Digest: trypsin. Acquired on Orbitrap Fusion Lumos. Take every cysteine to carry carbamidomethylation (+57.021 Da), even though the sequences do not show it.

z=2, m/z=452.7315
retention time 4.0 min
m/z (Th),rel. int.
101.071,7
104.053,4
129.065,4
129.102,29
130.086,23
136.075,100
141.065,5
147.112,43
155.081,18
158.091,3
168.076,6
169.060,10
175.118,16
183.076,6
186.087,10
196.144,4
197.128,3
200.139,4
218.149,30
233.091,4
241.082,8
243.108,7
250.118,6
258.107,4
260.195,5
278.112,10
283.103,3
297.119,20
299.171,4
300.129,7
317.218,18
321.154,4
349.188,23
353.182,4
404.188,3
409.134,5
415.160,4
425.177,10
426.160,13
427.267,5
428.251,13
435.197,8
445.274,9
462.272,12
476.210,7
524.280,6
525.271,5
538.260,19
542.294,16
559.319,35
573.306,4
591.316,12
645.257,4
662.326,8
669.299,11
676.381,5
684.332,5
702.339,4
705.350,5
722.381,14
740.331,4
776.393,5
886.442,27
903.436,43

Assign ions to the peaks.
147.112 = y1+ +K, 218.149 = y2+ +A, 349.188 = y3+ +M, 462.272 = y4+ +L, 591.316 = y5+ +E, 776.393 = y7+ +GQ, 186.087 = b2+ +QG, 129.102 = y1-H2O+, 130.086 = y1-NH3+, 200.139 = y2-H2O+, 573.306 = y5-H2O+, 702.339 = y6-NH3+, 168.076 = b2-H2O+, 169.060 = b2-NH3+, 297.119 = b3-NH3+, 425.177 = b4-H2O+, 426.160 = b4-NH3+, 538.260 = b5-H2O+, 669.299 = b6-H2O+, 740.331 = b7-H2O+, 101.071 = a1+, 158.091 = a2+, 104.053 = immonium M

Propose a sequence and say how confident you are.
QGQELMAK
Est. probability: 99%

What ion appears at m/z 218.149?
m/z 218.149 corresponds to y2+, i.e. the last 2 residues (AK), charge 1+.

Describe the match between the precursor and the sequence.
The error is 0.0 ppm relative to the theoretical m/z of 452.7315.